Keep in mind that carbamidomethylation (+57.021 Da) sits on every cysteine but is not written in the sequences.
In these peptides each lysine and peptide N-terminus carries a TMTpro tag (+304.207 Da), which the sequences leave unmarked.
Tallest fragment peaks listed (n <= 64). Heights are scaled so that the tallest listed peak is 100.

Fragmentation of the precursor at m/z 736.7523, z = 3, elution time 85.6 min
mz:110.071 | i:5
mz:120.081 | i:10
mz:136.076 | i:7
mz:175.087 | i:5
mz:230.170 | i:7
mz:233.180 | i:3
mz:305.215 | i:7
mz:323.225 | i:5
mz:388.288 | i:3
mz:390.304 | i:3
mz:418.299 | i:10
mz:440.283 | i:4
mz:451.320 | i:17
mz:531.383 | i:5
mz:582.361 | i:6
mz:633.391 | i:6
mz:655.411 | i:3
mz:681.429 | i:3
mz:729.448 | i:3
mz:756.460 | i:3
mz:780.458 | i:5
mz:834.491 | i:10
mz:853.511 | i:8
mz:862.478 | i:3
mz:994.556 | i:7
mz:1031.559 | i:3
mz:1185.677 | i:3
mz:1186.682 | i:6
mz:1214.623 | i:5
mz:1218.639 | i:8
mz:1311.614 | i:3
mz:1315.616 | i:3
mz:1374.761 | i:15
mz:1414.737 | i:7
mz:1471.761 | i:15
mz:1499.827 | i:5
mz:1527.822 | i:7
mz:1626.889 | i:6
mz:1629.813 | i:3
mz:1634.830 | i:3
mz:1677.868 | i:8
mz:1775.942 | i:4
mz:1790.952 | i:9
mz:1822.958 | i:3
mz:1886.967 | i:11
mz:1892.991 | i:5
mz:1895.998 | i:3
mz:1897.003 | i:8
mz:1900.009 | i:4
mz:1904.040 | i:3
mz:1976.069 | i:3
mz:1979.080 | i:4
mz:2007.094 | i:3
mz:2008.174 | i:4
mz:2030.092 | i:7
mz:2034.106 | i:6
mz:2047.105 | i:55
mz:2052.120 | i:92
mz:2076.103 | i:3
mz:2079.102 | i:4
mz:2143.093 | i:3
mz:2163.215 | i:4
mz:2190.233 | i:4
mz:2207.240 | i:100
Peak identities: no ion series assigned
Peptide: none found
Measured neutral mass: 2207.235 Da

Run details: The sample analysed here came from Rattus norvegicus. Conditions of this sample: material: hippocampus; time: young adult (8 weeks old at start); tmt mix: ethanol gavage and water gavage rats; fraction: 14. The protease used was trypsin. The instrument was Q Exactive HF.